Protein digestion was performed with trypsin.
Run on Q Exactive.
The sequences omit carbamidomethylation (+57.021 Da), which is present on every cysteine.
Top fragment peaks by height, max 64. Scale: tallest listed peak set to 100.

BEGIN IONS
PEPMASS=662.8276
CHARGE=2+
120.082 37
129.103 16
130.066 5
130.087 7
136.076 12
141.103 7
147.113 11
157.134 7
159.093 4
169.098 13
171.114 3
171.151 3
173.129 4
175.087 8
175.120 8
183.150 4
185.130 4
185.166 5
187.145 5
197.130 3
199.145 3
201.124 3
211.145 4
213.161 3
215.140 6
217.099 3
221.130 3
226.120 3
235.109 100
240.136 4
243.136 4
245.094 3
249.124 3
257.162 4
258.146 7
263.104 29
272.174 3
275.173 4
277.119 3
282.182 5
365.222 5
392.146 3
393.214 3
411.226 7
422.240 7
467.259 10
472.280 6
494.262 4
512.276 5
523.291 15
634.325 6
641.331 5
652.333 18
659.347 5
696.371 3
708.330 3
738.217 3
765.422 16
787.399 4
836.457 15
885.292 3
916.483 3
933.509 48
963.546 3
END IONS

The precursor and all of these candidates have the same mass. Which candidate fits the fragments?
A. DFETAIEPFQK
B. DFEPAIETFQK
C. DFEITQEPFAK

The answer is DFEPAIETFQK, option B. b and y ions matched: 7 for A, 11 for B and 6 for C.

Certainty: 99%
What each peak is:
mz,ion
147.11,y1
275.17,y2
422.24,y3
523.29,y4
652.33,y5
765.42,y6
836.46,y7
933.51,y8
467.26,y8++
263.10,b2
392.15,b3
129.10,y1-H2O
130.09,y1-NH3
257.16,y2-H2O
258.15,y2-NH3
634.33,y5-H2O
916.48,y8-NH3
245.09,b2-H2O
235.11,a2
141.10,int PA-CO
157.13,int AI-CO
169.10,int PA
185.13,int AI
215.14,int IE-CO
221.13,int TF-CO
243.14,int IE
249.12,int TF
277.12,int FE
282.18,int PAI
411.23,int EPAI
512.28,int PAIET
659.35,int PAIETF
120.08,Imm-F